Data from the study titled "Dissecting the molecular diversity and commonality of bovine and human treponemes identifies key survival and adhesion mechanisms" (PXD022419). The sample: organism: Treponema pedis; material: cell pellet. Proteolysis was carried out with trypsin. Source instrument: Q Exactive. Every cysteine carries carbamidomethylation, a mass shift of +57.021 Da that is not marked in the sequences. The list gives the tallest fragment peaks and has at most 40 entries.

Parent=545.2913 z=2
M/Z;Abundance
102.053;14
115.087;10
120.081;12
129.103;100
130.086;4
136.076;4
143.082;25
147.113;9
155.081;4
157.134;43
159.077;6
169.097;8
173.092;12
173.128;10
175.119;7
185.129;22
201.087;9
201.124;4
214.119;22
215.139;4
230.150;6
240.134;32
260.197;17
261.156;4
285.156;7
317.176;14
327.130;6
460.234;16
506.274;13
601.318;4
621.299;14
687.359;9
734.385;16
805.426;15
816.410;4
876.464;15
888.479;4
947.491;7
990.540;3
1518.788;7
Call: AAAAALDMLSR
ID confidence: 0.99
Molecular formula: C45H80N14O15S | Precursor mass error: +3.0 ppm | Share of listed intensity explained: 28% | Cleavages seen: 7 of 10 | Neutral mass: 1088.568 Da
Assigned peaks:
- 143.082: b2
- 214.119: b3
- 734.385: y6
- 876.464: y8
- 805.426: y7
- 621.299: y5
- 506.274: y4
- 115.087: a2
- 285.156: b4
- 175.119: y1
- 947.491: y9